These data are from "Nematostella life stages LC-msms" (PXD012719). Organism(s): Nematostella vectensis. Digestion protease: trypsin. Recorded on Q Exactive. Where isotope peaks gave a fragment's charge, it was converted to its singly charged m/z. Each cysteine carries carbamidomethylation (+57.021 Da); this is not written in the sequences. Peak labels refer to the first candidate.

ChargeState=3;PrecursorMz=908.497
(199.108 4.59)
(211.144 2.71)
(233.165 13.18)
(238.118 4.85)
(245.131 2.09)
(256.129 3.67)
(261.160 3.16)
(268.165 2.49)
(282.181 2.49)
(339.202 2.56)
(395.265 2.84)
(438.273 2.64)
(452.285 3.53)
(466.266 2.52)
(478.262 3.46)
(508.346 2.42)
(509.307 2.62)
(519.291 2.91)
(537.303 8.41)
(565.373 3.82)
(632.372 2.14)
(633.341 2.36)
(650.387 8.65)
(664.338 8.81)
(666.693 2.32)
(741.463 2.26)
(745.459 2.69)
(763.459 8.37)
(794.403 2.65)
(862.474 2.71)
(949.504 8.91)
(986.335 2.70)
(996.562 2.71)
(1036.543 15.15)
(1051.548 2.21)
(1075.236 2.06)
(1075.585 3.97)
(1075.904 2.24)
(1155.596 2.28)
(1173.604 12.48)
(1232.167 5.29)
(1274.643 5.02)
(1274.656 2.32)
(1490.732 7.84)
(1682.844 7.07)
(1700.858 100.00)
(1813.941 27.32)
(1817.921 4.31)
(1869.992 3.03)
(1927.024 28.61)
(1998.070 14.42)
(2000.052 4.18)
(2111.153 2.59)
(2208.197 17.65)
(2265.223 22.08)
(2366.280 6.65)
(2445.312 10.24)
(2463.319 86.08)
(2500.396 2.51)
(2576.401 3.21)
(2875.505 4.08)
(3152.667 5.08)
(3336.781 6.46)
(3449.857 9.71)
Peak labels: 478.262 y4, 664.338 y5, 862.474 y7, 949.504 y8, 1036.543 y9, 1173.604 y10, 1274.643 y11, 1490.732 y13, 1700.858 y15, 1813.941 y16, 1927.024 y17, 1998.070 y18, 2111.153 y19, 2208.197 y20, 2265.223 y21, 2366.280 y22, 2463.319 y23, 1232.167 y23++, 2576.401 y24, 261.160 b2, 1155.596 y10-H2O, 1682.844 y15-H2O, 2445.312 y23-H2O, 233.165 a2, 199.108 PT internal, 211.144 LP internal, 238.118 PTG-H2O internal, 256.129 PTG internal, 268.165 GPL internal, 282.181 PLA internal, 339.202 GPLA internal, 395.265 PLAL internal, 466.266 PTGPL internal, 508.346 PLALL internal, 537.303 PTGPLA internal
Peptide: FLPTGPLALLPLSETHSSVVWTTTR (prob. 0.99)
Modified residues: none
Elemental formula: C126H199N31O36
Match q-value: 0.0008
Protein: Ubiquinone biosynthesis monooxygenase COQ6, mitochondrial (NEMVEDRAFT_v1g182839, A7RWT5)
Species: Nematostella vectensis
Residues the ladder does not order: P11-L12, S13-E14, T22-R25